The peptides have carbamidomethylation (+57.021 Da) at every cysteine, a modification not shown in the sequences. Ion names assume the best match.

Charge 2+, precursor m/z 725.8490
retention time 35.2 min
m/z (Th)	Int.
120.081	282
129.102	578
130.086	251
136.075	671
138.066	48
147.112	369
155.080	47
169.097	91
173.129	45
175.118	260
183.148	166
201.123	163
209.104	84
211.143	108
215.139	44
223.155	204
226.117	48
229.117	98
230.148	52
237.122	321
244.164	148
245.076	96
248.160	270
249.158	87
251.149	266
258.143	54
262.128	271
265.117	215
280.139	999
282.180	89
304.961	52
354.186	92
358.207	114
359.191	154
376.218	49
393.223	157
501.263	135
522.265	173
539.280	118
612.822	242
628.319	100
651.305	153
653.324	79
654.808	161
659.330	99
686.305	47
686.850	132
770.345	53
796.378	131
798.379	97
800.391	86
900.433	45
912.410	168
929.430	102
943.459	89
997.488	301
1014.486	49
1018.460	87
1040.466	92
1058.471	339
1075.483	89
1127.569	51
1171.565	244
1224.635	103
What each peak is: immonium F 120.081 | y1-H2O+ 129.102 | y1-NH3+ 130.086 | immonium Y 136.075 | y1+ 147.112 | internal AH 209.104 | internal HL-CO 223.155 | y2-H2O+ 230.148 | y2+ 248.160 | internal HL 251.149 | b3-H2O+ 262.128 | b3+ 280.139 | y3-H2O+ 358.207 | y3-NH3+ 359.191 | y3+ 376.218 | b4+ 393.223 | b5+ 522.265 | y4+ 539.280 | b6+ 651.305 | y5+ 653.324 | y10++ 654.808 | b7+ 798.379 | y6+ 800.391 | b8+ 912.410 | y7+ 929.430 | y8-H2O+ 1040.466 | y8+ 1058.471 | b9+ 1075.483 | y9+ 1171.565
Best hit: AAHLEEFNYQTK
Probability: 99%
Modifications: none | Molecular formula: C65H95N17O21 | Calculated monoisotopic mass: 1449.6888 Da | Error: -3.7 ppm | Cleavages seen: 10 of 11 | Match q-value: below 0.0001 | Organism: Mus musculus | Neutral mass: 1449.683 Da | Residues the ladder does not order: none

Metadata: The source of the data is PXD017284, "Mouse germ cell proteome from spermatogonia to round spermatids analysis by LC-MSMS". Organism: Mus musculus. Conditions of this sample: material: male germ cells; time: round spermatids; fraction: fraction 1. Digestion: trypsin. The measurements used Q Exactive HF as the mass spectrometer and HCD for fragmentation.